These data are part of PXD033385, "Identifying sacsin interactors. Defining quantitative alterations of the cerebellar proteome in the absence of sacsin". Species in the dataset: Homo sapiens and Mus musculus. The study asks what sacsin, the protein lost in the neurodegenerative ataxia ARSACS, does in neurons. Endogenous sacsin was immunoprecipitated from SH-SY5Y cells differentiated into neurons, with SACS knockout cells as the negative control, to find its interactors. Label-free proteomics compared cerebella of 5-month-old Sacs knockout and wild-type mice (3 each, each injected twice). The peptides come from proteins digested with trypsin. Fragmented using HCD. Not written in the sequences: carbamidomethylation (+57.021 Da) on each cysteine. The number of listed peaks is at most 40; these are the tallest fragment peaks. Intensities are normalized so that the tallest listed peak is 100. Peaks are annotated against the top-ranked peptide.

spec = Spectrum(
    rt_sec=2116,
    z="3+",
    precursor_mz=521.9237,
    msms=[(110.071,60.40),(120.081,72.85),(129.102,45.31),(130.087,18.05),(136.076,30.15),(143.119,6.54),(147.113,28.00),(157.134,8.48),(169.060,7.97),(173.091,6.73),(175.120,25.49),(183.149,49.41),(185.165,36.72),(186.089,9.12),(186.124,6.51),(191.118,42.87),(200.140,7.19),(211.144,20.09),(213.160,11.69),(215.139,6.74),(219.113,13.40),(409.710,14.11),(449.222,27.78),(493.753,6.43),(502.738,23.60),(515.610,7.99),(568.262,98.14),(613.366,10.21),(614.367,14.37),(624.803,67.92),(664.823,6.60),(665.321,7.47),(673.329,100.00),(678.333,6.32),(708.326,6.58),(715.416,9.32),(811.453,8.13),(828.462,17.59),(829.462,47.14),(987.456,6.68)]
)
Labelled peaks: y(1) +R at 175.120 | y(6)^2+ at 409.710 | y(8)^2+ +GE at 502.738 | y(9)^2+ +M at 568.262 | y(10)^2+ +L at 624.803 | y(11)^2+ +P at 673.329 | y(11)^3+ at 449.222 | b(2) +AF at 219.113 | y(8)-17 at 987.456 | a(2) at 191.118 | int PL-28 at 183.149 | int PL at 211.144 | imm(F) at 120.081
Putative peptide: AFPLMGETQERER (0.99)
Matched intensity: 56% | Bond coverage: 6 of 12 | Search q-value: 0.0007 | Measured neutral mass: 1562.749 Da | Residues whose order the peaks leave open: A1-F2, G6-E7, T8-E12